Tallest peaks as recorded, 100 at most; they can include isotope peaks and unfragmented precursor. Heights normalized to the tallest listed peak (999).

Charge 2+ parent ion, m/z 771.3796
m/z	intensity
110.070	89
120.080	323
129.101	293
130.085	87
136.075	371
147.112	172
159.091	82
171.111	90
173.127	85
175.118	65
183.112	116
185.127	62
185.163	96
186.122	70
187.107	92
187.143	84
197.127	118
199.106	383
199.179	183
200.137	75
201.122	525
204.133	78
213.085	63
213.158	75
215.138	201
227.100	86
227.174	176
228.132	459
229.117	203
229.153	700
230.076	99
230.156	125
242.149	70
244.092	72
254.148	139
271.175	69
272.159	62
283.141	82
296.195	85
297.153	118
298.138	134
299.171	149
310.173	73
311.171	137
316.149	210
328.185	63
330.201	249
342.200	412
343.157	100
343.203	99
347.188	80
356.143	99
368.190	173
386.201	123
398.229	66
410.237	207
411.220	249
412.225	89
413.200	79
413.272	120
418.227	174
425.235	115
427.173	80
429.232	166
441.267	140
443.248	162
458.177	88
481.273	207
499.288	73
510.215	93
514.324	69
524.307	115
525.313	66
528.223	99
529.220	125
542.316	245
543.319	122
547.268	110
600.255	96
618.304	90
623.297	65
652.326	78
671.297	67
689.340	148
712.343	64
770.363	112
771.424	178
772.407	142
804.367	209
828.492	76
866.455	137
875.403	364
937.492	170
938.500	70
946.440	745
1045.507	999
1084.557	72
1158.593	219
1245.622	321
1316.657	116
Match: DLNDFATINEVYK 95%
Monoisotopic mass: 1540.7409 Da | Precursor error: +2.4 ppm | Intensity explained: 17% | Bonds covered: 8 of 12 | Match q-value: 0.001 | Peptide ends: one end was not made by the enzyme
Labelled peaks: 120.080 is immonium F; 129.101 is y1-H2O; 130.085 is y1-NH3; 136.075 is immonium Y; 147.112 is y1; 201.122 is a2; 229.117 is b2; 310.173 is y2; 343.157 is b3; 652.326 is y5; 866.455 is y7; 937.492 is y8; 938.500 is y8 iso1; 1084.557 is y9

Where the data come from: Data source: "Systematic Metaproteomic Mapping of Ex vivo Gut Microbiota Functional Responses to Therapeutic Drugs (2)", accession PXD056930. The study tests how 312 therapeutic compounds affect the metaproteomes of six ex vivo cultured human gut microbiota, looking at functional redundancy and antimicrobial resistance proteins. This deposit holds two label-free runs from the drug-screen plates. Recorded for this sample: organism: human gut metagenome; material: feces (ex vivo cultured gut microbiota). The digest was prepared with trypsin. How were the spectra acquired? On Orbitrap Exploris 480, using HCD.